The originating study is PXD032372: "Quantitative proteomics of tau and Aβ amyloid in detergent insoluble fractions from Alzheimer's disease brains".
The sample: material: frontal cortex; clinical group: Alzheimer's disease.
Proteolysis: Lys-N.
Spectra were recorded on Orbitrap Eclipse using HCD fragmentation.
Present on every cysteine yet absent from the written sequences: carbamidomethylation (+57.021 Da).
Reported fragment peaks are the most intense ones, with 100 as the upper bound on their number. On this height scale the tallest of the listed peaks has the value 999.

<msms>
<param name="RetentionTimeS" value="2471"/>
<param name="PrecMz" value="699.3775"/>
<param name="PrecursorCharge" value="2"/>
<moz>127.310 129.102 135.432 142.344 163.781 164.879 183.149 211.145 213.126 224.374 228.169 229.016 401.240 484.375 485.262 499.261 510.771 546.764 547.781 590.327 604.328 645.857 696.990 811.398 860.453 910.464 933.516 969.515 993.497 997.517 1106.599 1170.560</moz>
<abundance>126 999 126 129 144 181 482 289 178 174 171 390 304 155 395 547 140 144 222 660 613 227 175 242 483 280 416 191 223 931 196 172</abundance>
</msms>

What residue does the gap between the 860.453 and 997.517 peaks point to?
The difference is 137.064, which corresponds to histidine (H), residue mass 137.059.

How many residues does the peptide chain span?
Length: 13 residues.

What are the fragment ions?
401.240: y4; 811.398: y8; 910.464: y9; 228.169: b2; 860.453: b8; 997.517: b9; 499.261: b9^2+; 547.781: b10^2+; 604.328: b11^2+; 993.497: y10-64; 211.145: b2-17; 933.516: b9-64; 645.857: b12-18^2+; 969.515: a9

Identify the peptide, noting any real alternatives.
KVIM[+15.9949]VTGDHPITA - 0.99